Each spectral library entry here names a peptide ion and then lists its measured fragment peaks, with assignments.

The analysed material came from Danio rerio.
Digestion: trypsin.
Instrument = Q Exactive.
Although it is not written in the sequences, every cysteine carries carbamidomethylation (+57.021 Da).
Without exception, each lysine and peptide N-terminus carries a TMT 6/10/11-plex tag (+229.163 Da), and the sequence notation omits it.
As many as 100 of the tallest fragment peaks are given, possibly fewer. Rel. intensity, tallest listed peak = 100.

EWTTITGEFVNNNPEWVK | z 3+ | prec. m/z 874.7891
(102.06,19) [E immonium]
(120.08,63) [F immonium]
(136.50,17)
(163.97,17)
(223.08,18)
(226.79,17)
(227.10,19) [internal PE]
(230.17,76) [whole tag]
(376.28,100) [y1]
(475.34,82) [y2]
(545.29,25) [b2]
(661.42,60) [y3]
(747.39,74) [b4]
(860.47,28) [b5]
(887.52,75) [y5]
(961.52,29) [b6]
(1147.58,61) [b8]
Confidence: 0.99

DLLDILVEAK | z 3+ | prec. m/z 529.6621
(152.68,3)
(201.12,3)
(230.17,12) [whole tag]
(345.20,4) [b1]
(376.28,15) [y1]
(447.31,34) [y2]
(458.28,12) [b2]
(576.36,23) [y3]
(675.42,5) [y4]
(686.39,100) [b4]
(686.45,5)
(799.48,15) [b5]
Confidence: 0.99